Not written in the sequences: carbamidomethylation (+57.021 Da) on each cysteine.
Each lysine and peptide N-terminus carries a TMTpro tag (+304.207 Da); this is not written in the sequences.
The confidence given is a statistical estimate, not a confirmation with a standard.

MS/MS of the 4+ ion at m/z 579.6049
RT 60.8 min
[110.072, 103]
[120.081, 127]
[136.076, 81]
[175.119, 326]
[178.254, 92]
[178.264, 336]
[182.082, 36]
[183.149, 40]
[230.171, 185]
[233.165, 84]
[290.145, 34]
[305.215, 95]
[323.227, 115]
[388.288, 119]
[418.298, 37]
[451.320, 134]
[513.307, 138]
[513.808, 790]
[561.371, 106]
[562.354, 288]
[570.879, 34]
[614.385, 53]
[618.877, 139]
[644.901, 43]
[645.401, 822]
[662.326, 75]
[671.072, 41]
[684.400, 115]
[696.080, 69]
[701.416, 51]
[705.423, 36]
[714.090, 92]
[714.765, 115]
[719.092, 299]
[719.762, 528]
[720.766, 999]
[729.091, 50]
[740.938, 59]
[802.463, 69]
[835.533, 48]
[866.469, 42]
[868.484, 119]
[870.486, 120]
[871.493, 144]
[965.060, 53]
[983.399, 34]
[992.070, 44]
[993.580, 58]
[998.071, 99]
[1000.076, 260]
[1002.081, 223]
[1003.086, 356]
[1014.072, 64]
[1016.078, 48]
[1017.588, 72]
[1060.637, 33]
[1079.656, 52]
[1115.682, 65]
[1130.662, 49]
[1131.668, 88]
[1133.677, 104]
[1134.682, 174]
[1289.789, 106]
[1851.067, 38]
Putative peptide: SKSDPIMLLKDR
How sure: 99%
Other contenders: none found
Mods: only the fixed ones; Elemental formula: C84[13C]21H182N20[15N]6O28S; Precursor mass error: +1.8 ppm; Explained intensity: 28%; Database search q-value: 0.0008; Protein: Pyruvate dehydrogenase E1 component subunit alpha, somatic form, mitochondrial (Pdha1, P35486); Protein's organism: Mus musculus; Observed mass: 2314.390 Da; Residues the ladder does not order: S1-D4, P5-I6, L9-K10
Peak labels: 645.401: y_8++, 513.808: b_4++, 175.119: y_1+, 618.877: b_6++, 684.400: b_7++, 1289.789: y_8+, 305.215: intact tag, 740.938: b_8++, 1079.656: y_6+, 835.533: y_4+, 705.423: y_3-NH3+, 290.145: y_2+

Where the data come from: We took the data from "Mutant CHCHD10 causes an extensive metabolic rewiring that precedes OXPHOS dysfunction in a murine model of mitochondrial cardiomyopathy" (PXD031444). The biological material was derived from Mus musculus. The sample: material: heart. Peptides were produced with trypsin as the protease. Instrument: Orbitrap Fusion Lumos, HCD.